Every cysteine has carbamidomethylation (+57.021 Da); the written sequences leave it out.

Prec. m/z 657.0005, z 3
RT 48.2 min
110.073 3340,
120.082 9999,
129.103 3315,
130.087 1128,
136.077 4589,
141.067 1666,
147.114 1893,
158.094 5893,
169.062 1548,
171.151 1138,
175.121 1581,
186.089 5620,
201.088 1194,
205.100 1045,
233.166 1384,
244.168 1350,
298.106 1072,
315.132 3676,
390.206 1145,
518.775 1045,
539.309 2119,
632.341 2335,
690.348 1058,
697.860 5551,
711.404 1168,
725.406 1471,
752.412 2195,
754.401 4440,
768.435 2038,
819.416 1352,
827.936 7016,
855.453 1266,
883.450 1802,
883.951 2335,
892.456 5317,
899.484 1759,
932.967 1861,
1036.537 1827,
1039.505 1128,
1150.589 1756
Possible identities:
1. NAEFIMLNHFSQRYAK (99%)
Formula: C89H133N25O24S | Theoretical neutral mass: 1967.9676 Da | Share of listed intensity explained: 80% | Bond coverage: 10 of 15 | Organism: Homo sapiens | Stretches of unproven order: N1-A2, S11-A15
Fragment ions: y1 = 147.11; y6 = 752.41; y7 = 899.48; y8 = 1036.54; y8^2+ = 518.78; y9 = 1150.59; y10^2+ = 632.34; y11^2+ = 697.86; y12^2+ = 754.40; y13^2+ = 827.94; y14^2+ = 892.46; b2 = 186.09; b3 = 315.13; b7 = 819.42; y1-H2O = 129.10; y1-NH3 = 130.09; y14-H2O^2+ = 883.45; y14-NH3^2+ = 883.95; b2-NH3 = 169.06; b3-NH3 = 298.11; a2 = 158.09; internal AE = 201.09; internal EFI = 390.21; immonium H = 110.07; immonium F = 120.08; immonium Y = 136.08

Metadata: The sample comes from Homo sapiens. MS/MS fragmentation: HCD.